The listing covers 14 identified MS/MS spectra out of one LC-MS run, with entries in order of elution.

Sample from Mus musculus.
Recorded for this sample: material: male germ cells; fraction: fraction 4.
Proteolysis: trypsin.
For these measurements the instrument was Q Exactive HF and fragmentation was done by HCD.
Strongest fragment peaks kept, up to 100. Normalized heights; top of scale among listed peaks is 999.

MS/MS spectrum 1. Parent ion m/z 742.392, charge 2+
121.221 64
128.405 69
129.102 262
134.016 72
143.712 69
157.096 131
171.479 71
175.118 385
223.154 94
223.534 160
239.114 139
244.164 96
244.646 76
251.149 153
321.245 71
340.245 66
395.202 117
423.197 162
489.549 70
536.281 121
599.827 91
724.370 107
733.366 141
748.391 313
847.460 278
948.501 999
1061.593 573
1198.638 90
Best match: SPTHLTVSSTNALR (0.90)
Taxon: Mus musculus
Precursor neutral mass: 1482.769 Da
Ion assignments: {"948.50": "y9", "1061.59": "y10", "175.12": "y1", "748.39": "y7", "847.46": "y8", "423.20": "b4", "251.15": "int(HL)", "239.11": "int(TH)", "157.10": "a2", "536.28": "b5", "395.20": "a4", "223.15": "int(HL-28)", "599.83": "y11(2+)", "1198.64": "y11"}

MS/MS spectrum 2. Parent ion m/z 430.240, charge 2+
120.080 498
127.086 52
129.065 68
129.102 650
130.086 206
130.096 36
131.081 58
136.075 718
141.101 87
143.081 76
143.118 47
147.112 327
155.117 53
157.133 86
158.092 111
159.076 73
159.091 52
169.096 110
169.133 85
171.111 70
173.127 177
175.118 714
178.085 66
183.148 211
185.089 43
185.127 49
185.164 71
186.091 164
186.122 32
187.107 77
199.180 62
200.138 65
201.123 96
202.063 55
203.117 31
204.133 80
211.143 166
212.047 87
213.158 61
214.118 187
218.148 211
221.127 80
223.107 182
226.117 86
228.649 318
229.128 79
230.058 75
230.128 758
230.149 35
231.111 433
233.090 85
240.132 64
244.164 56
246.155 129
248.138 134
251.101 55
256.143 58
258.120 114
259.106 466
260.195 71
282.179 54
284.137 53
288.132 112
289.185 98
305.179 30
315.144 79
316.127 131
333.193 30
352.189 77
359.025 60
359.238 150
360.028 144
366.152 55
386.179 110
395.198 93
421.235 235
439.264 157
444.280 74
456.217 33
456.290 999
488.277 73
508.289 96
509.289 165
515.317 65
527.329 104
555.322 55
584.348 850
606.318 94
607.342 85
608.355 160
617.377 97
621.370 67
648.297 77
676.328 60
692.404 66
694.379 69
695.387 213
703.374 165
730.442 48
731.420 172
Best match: QFGAPLAR (0.99)
Taxon: Mus musculus
Precursor neutral mass: 858.465 Da
Ion assignments: {"456.29": "y4", "584.35": "y6", "175.12": "y1", "120.08": "immonium F", "259.11": "b2-17", "228.65": "y4(2+)", "421.24": "precursor-18(2+)", "731.42": "y7", "439.26": "y4-17", "359.24": "y3", "248.14": "a2", "316.13": "b3-17", "246.16": "y2", "258.12": "b2-18", "158.09": "y1-17", "386.18": "b4-18", "527.33": "y5", "226.12": "int(GAP)", "315.14": "b3-18", "229.13": "y2-17", "282.18": "int(APL)"}

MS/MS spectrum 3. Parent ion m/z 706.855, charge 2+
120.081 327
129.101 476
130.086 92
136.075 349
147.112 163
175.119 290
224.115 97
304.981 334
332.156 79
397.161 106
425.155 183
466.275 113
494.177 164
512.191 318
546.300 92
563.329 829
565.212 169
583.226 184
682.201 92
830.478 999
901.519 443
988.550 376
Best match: [Acetyl]-MNHSAPGIPPPPR (0.99)
Taxon: Mus musculus
Precursor neutral mass: 1411.695 Da
Ion assignments: {"830.48": "y8", "563.33": "y5", "901.52": "y9", "988.55": "y10", "512.19": "b4", "175.12": "y1", "583.23": "b5", "425.16": "b3", "565.21": "b5-18", "494.18": "b4-18", "466.28": "y4", "397.16": "a3", "546.30": "y5-17"}

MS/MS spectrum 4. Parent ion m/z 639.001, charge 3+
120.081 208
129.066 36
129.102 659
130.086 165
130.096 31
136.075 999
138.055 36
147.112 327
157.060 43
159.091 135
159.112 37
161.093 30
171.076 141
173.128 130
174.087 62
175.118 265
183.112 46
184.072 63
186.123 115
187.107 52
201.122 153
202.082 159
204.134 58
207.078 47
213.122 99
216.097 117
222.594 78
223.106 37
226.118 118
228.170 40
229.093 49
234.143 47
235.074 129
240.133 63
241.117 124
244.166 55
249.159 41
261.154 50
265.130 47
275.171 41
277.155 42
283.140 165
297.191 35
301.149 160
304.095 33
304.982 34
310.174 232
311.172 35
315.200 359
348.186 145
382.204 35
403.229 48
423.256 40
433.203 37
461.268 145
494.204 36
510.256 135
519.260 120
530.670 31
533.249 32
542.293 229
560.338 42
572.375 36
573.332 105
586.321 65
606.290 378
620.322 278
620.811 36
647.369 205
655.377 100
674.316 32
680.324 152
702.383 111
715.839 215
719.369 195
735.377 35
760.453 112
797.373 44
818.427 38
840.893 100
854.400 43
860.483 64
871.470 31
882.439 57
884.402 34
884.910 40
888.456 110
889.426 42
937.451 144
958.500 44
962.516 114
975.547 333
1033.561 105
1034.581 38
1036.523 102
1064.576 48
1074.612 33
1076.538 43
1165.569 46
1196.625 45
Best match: VKPQPPLSDAYLSGM[Oxidation]PAK (0.90)
Taxon: Mus musculus
Precursor neutral mass: 1913.981 Da
Ion assignments: {"136.08": "immonium Y", "129.10": "y1-18", "606.29": "y6", "315.20": "y3", "147.11": "y1", "542.29": "y6-64", "719.37": "y7", "130.09": "y1-17", "201.12": "y2-17", "510.26": "int(PPLSD)", "519.26": "y5", "962.52": "b9", "1033.56": "b10", "655.38": "y7-64", "882.44": "y8", "1196.63": "b11", "228.17": "b2", "433.20": "y8-17(2+)", "223.11": "y4-17(2+)", "297.19": "y3-18"}

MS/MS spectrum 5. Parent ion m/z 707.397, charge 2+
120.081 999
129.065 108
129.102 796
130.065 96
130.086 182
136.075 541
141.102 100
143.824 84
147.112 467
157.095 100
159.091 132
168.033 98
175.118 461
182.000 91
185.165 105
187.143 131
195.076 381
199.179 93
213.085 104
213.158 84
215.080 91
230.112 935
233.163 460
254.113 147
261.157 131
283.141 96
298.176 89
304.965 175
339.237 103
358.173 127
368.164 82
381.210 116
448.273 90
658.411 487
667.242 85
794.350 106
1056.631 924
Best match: TQQPSLTPLSTIK (0.90)
Taxon: Mus musculus
Precursor neutral mass: 1412.779 Da
Ion assignments: {"230.11": "b2", "1056.63": "y10", "129.10": "y1-18", "658.41": "y6", "147.11": "y1", "130.09": "y1-17", "358.17": "b3", "213.09": "b2-17", "448.27": "y4", "298.18": "int(PSL)"}

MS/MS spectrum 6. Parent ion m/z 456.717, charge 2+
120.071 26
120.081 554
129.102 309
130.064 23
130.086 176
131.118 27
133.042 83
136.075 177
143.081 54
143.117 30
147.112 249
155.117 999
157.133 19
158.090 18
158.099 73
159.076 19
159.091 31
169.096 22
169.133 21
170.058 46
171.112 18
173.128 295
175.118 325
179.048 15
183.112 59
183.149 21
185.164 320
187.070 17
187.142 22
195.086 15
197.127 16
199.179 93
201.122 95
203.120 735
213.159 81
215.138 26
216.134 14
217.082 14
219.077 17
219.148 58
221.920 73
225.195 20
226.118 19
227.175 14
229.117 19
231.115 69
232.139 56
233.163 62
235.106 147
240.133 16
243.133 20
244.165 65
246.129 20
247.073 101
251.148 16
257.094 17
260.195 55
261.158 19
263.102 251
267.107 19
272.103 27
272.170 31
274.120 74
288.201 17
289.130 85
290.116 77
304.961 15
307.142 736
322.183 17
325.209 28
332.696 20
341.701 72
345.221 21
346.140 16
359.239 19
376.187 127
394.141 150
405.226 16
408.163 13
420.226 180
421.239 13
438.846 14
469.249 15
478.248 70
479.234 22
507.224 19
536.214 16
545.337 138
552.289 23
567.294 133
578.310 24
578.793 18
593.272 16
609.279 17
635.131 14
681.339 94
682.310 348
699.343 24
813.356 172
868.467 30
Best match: VMDFLC[Carbamidomethyl]K (0.99)
Taxon: Mus musculus
Precursor neutral mass: 911.419 Da
Ion assignments: {"307.14": "y2", "203.12": "a2", "120.08": "immonium F", "129.10": "y1-18", "147.11": "y1", "420.23": "y3", "130.09": "y1-17", "813.36": "y6", "394.14": "int(MDF)", "567.29": "y4", "376.19": "int(DFL)", "289.13": "y2-18", "133.04": "immonium C(cam)", "290.12": "y2-17", "231.12": "b2", "507.22": "int(MDFL)", "346.14": "b3", "536.21": "int(DFLC[Carbamidomethyl])"}

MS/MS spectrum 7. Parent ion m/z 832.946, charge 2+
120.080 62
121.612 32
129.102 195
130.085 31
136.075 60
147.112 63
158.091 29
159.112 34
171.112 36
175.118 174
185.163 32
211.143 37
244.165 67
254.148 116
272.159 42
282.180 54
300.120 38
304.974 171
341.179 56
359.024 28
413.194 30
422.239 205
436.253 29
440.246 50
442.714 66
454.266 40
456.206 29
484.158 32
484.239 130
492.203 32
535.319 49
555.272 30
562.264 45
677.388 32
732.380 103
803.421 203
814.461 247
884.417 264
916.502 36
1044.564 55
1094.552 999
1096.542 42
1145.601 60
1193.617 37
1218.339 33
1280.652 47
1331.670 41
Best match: LGTLSVPLPPAQNSDR (0.90)
Taxon: Mus musculus
Precursor neutral mass: 1663.877 Da
Ion assignments: {"1094.55": "y10", "884.42": "y8", "175.12": "y1", "254.15": "b3-18", "244.17": "a3", "442.71": "y8(2+)", "1280.65": "y12", "272.16": "b3", "454.27": "b5-18", "1193.62": "y11", "211.14": "int(PL)", "171.11": "b2", "158.09": "y1-17"}
Probable second peptide in the scan: SVM[Oxidation]DATQIAGLNC[Carbamidomethyl]LR, 2+, precursor 832.90. Ions: y6 732.38, y8 916.50, y10 1145.60, y12 1331.67

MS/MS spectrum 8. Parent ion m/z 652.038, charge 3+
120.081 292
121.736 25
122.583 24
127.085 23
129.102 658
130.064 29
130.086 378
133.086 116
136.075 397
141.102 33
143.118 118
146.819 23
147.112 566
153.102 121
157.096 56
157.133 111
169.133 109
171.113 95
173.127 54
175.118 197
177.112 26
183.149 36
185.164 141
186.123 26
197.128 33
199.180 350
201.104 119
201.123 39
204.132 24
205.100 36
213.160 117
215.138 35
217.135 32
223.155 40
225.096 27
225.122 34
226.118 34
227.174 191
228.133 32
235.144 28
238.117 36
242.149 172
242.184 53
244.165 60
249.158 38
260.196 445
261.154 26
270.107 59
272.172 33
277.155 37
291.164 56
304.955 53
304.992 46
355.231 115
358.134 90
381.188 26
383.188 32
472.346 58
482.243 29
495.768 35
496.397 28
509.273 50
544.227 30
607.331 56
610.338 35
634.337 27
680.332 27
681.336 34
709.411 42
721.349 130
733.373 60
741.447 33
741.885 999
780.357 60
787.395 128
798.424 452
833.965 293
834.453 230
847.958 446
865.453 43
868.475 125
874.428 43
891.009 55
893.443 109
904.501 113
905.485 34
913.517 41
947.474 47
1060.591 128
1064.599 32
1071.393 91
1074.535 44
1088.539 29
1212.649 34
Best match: RIEEYGLRPVPGDLVLK (0.90)
Taxon: Mus musculus
Precursor neutral mass: 1953.092 Da
Ion assignments: {"741.89": "b13(2+)", "129.10": "y1-18", "147.11": "y1", "798.42": "b14(2+)", "847.96": "b15(2+)", "260.20": "y2", "136.08": "immonium Y", "130.09": "y1-17", "833.97": "y15-18(2+)", "834.45": "y15-17(2+)", "185.16": "int(LV-28)", "143.12": "int(GL-28)", "213.16": "int(LV)", "904.50": "b16(2+)", "169.13": "int(PV-28)", "171.11": "int(GL)", "733.37": "b13-17(2+)", "270.11": "int(PGD)", "472.35": "y4", "607.33": "b10(2+)", "242.18": "y2-18", "509.27": "b8(2+)", "197.13": "int(PV)", "741.45": "y7", "383.19": "int(PGDL)", "127.09": "b2-17(2+)"}

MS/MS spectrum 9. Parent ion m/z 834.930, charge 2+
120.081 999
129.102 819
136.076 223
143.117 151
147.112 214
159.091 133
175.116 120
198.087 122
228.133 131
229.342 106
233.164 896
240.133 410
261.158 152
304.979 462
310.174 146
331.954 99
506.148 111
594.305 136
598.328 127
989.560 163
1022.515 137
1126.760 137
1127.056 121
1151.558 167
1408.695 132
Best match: FIEKEDLLSHFYK (0.99)
Taxon: Mus musculus
Precursor neutral mass: 1667.845 Da
Ion assignments: {"120.08": "immonium F", "233.16": "a2", "129.10": "y1-18", "136.08": "immonium Y", "147.11": "y1", "1151.56": "y9", "261.16": "b2", "310.17": "y2", "1022.52": "y8", "594.31": "y4", "1408.70": "y11"}

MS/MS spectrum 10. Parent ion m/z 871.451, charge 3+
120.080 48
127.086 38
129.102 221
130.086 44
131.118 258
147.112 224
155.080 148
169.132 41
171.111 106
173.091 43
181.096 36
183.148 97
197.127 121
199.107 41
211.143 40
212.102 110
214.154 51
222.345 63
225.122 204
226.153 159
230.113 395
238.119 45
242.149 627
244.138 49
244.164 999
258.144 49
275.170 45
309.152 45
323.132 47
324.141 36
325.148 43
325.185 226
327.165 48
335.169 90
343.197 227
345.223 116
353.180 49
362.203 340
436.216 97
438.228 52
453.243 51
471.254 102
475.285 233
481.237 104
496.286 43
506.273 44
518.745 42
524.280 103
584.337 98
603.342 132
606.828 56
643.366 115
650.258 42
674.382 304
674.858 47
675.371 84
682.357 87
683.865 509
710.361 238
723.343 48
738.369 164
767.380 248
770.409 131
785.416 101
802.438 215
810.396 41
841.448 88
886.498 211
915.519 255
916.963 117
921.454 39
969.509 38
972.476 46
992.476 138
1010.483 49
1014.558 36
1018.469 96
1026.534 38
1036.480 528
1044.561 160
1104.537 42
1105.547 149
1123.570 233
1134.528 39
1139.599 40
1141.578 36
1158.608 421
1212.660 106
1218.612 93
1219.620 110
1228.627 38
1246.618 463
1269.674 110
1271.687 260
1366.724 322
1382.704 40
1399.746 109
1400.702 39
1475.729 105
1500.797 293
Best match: ATLTHWGPGDPLPGPTQGSVGQTIPK (0.99)
Taxon: Mus musculus
Precursor neutral mass: 2611.331 Da
Ion assignments: {"244.16": "y2", "1036.48": "b10", "683.87": "y14(2+)", "1246.62": "b12", "1366.72": "y14", "767.38": "b7", "710.36": "b6", "343.20": "int(QTI)", "325.19": "int(QTI-18)", "147.11": "y1", "129.10": "y1-18", "886.50": "y9", "226.15": "y2-18", "155.08": "b2-18", "643.37": "y6", "212.10": "int(GPG)", "1269.67": "y13", "1212.66": "y12", "481.24": "int(PGPTQ)", "524.28": "b5", "1018.47": "b10-18", "606.83": "y12(2+)", "453.24": "int(TLTH)", "353.18": "int(PGPT)", "327.17": "int(PTQ)", "674.86": "y14-18(2+)", "309.15": "int(PTQ-18)", "130.09": "y1-17", "506.27": "b5-18", "173.09": "b2", "496.29": "a5", "518.75": "b10(2+)", "1400.70": "b14", "921.45": "b9", "1014.56": "y10"}

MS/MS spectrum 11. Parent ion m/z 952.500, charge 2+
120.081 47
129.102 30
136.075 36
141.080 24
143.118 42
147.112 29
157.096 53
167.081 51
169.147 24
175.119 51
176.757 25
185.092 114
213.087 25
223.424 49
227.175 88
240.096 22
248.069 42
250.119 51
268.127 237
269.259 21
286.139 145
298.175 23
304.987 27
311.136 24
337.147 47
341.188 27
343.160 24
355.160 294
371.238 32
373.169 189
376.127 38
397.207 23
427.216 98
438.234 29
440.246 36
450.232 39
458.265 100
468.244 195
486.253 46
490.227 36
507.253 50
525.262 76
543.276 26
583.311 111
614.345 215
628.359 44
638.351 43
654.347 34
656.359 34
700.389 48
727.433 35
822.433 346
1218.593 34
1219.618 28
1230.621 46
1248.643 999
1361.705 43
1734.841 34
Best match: GIPSTSIPSLEPAASFTTK (0.90)
Taxon: Mus musculus
Precursor neutral mass: 1902.985 Da
Ion assignments: {"1248.64": "y12", "822.43": "y8", "268.13": "int(PST-18)", "373.17": "int(PSTS)", "286.14": "int(PST)", "583.31": "y5", "427.22": "int(PSLE)", "525.26": "b6-18", "120.08": "immonium F", "1230.62": "y12-18", "486.25": "int(PSTSI)", "638.35": "b7-18", "143.12": "a2", "656.36": "b7", "654.35": "y6", "129.10": "y1-18", "147.11": "y1", "438.23": "b5-18", "543.28": "b6", "298.18": "int(IPS)"}

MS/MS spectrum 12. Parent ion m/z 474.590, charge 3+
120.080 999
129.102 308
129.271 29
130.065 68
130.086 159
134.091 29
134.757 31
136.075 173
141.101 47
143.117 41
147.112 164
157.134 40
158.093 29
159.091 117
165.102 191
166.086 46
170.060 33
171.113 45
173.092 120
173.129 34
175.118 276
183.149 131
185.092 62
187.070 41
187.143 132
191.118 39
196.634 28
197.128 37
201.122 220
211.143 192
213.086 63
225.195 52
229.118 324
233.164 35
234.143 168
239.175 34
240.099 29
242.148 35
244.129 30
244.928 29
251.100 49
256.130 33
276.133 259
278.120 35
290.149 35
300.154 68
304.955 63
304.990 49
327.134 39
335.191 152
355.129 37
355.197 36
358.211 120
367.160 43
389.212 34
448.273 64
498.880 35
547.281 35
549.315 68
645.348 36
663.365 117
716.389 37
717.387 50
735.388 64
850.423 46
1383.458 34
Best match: FQIGELANTLTSK (0.99)
Taxon: Mus musculus
Precursor neutral mass: 1420.748 Da
Ion assignments: {"120.08": "immonium F", "129.10": "y1-18", "276.13": "b2", "234.14": "y2", "147.11": "y1", "130.09": "y1-17", "335.19": "y3", "159.09": "y3-18(2+)", "663.37": "y6", "549.32": "y5", "300.15": "int(IGE)", "448.27": "y4", "716.39": "y7-18", "645.35": "y6-18", "389.21": "b3"}

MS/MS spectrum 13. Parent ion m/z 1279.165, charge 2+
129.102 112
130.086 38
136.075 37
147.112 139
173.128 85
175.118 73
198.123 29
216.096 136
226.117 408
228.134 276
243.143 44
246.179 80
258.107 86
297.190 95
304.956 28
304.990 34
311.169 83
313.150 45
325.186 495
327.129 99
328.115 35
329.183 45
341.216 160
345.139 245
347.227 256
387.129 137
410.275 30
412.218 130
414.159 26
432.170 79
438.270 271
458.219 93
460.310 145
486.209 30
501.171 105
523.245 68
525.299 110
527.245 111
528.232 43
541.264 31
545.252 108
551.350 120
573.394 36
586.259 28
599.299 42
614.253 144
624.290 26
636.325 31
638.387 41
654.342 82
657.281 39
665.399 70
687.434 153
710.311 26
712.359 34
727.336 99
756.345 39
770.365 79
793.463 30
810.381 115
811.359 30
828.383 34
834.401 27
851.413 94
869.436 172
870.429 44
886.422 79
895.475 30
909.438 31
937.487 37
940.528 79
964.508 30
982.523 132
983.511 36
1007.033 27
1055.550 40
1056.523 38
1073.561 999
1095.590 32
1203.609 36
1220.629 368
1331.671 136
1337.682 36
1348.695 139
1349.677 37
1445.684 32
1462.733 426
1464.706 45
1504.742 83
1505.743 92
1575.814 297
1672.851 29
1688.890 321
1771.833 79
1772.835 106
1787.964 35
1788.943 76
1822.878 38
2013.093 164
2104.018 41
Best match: LSQESPQVLLNQFPC[Carbamidomethyl]ENLLTVK (0.99)
Taxon: Mus musculus
Precursor neutral mass: 2556.315 Da
Ion assignments: {"1073.56": "y9", "325.19": "int(PQV)", "1462.73": "y12", "226.12": "int(PQ)", "1220.63": "y10", "1688.89": "y14", "1575.81": "y13", "228.13": "int(QV)", "438.27": "int(PQVL)", "347.23": "y3", "345.14": "int(SQE)", "869.44": "b8", "2013.09": "y17", "341.22": "int(QVL)", "687.43": "y6", "460.31": "y4", "614.25": "int(PC[Carbamidomethyl]ENL)", "1348.70": "y11", "147.11": "y1", "387.13": "int(PC[Carbamidomethyl]E)", "216.10": "int(SQ)", "1331.67": "y11-17", "982.52": "b9", "412.22": "int(SPQV)", "551.35": "int(PQVLL)", "129.10": "y1-18", "527.25": "b5-18", "545.25": "b5", "501.17": "int(PC[Carbamidomethyl]EN)", "727.34": "int(PC[Carbamidomethyl]ENLL)", "327.13": "int(SQE-18)", "851.41": "b8-18", "458.22": "b4", "258.11": "int(QE)", "173.13": "a2", "311.17": "b3-18", "246.18": "y2", "770.37": "b7", "432.17": "int(SQES)", "665.40": "int(PQVLLN)", "313.15": "int(SPQ)", "329.18": "b3", "528.23": "b5-17", "1055.55": "y9-18", "130.09": "y1-17", "1056.52": "y9-17", "1203.61": "y10-17", "1337.68": "b12", "573.39": "y5", "1787.96": "y15", "1095.59": "b10", "1445.68": "y12-17", "964.51": "b9-18", "198.12": "int(PQ-28)", "1007.03": "y17(2+)", "624.29": "b6-18"}

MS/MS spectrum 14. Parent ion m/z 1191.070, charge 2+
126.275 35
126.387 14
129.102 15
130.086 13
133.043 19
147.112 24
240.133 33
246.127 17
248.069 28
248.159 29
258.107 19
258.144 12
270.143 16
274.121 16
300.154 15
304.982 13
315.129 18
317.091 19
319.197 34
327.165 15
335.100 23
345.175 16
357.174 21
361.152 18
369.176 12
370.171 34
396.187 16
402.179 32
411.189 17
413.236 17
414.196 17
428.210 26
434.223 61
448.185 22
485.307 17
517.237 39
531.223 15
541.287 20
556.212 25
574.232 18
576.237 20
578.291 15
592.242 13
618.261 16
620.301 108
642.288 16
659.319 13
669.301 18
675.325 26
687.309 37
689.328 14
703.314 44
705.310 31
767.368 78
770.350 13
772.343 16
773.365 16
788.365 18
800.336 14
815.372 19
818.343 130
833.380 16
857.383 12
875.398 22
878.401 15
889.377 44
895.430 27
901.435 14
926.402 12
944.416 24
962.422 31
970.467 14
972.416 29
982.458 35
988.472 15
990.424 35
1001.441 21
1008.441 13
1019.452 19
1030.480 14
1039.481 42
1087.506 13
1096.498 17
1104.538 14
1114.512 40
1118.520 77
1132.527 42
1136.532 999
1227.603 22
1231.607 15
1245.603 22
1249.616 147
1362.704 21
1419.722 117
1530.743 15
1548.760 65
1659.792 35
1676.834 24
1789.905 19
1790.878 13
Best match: GSLSSC[Carbamidomethyl]LQEGLIPGSQFWDATK (0.99)
Taxon: Mus musculus
Precursor neutral mass: 2380.125 Da
Ion assignments: {"1136.53": "y10", "1249.62": "y11", "1419.72": "y13", "620.30": "y5", "767.37": "y6", "1118.52": "y10-18", "1548.76": "y14", "434.22": "y4", "703.31": "int(PGSQFW)", "1039.48": "y9", "1132.53": "b11", "1114.51": "b11-18", "517.24": "int(PGSQF)", "687.31": "b7-18", "982.46": "y8", "1659.79": "y15-17", "319.20": "y3", "370.17": "int(PGSQ)", "240.13": "b3-18", "402.18": "int(C[Carbamidomethyl]LQ)", "962.42": "b9", "248.16": "y2", "248.07": "int(SC[Carbamidomethyl])", "895.43": "y7", "428.21": "int(LQEG)", "1676.83": "y15", "944.42": "b9-18", "147.11": "y1", "335.10": "int(SSC[Carbamidomethyl])", "1245.60": "b12", "1227.60": "b12-18", "448.19": "int(LSSC[Carbamidomethyl])", "1001.44": "b10-18", "1362.70": "y12", "1019.45": "b10", "258.11": "int(QE)", "815.37": "b8-18", "1789.91": "y16", "317.09": "int(SSC[Carbamidomethyl]-18)", "133.04": "immonium C(cam)", "361.15": "int(SC[Carbamidomethyl]L)", "315.13": "int(QEG)", "574.23": "b6-18", "414.20": "b5-18", "413.24": "int(EGLI)", "246.13": "int(C[Carbamidomethyl]L-28)", "345.18": "b4", "833.38": "b8", "274.12": "int(C[Carbamidomethyl]L)", "878.40": "y7-17", "531.22": "int(C[Carbamidomethyl]LQE)", "1231.61": "y11-18", "327.17": "b4-18", "1530.74": "y14-18", "300.15": "int(EGL)", "129.10": "y1-18", "1104.54": "a11", "592.24": "b6", "130.09": "y1-17", "258.14": "b3"}